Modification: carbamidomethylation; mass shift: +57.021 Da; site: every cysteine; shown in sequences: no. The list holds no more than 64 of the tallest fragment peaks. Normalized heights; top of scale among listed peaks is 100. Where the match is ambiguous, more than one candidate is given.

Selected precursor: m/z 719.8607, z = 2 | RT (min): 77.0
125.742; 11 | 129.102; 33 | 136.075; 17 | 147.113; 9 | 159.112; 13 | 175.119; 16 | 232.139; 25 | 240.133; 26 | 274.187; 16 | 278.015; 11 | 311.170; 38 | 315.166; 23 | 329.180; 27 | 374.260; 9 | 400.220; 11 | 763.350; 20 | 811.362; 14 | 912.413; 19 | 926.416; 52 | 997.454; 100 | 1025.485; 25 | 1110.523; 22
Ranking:
* GVTAIAYETVSDGR [90%]
Bond coverage: 6 of 13
Neutral mass: 1437.707 Da
Peak identities: 129.102: a2, 136.075: imm Y, 175.119: y1, 232.139: y2, 240.133: b3-H2O, 311.170: b4-H2O, 329.180: b4, 763.350: y7, 926.416: y8, 997.454: y9

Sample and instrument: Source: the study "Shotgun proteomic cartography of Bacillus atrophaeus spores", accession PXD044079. The sample comes from Bacillus atrophaeus ATCC 9372. Experimental condition: strain: ATCC 9372; material: spores; extract: SDS-PAGE single band, trypsin digest. The proteins had been digested by trypsin. The instrument in this experiment was Q Exactive HF.